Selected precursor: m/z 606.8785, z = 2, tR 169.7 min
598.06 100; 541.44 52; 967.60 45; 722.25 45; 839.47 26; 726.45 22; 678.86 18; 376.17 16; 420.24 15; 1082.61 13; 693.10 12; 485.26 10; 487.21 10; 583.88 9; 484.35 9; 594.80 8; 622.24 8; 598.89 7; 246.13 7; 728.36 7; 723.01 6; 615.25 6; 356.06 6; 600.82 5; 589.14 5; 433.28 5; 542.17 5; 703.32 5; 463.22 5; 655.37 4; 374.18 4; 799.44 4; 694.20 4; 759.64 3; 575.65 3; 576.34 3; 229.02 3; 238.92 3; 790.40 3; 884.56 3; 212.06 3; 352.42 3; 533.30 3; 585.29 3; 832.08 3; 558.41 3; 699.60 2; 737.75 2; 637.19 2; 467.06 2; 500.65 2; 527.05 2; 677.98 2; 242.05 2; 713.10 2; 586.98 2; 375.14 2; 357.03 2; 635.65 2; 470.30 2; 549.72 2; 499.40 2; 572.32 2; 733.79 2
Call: (tmt)-ALALGALQNI 99%
Mods: a TMT 6/10/11-plex tag on the N-terminus; Formula: C52[13C]4H98N13[15N]O15; Explained intensity: 44%; Taxon: Homo sapiens; Measured neutral mass: 1211.742 Da; Cleavage: one end was not made by the enzyme
Explained peaks: 229.02 is y2-NH3, 246.13 is y2, 356.06 is y3-H2O, 374.18 is y3, 485.26 is b3, 487.21 is y4, 558.41 is y5, 598.06 is precursor-H2O++, 615.25 is y6, 655.37 is b5, 726.45 is b6, 728.36 is y7, 799.44 is y8, 839.47 is b7, 967.60 is b8

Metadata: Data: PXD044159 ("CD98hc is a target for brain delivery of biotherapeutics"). The material is from Homo sapiens. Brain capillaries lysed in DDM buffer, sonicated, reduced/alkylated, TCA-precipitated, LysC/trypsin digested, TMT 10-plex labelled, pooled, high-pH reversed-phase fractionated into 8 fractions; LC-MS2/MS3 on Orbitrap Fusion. Protein digestion was performed with trypsin. The measurements used Orbitrap Fusion as the mass spectrometer and CID for fragmentation. Expect fragment mass errors of up to 0.5 m/z.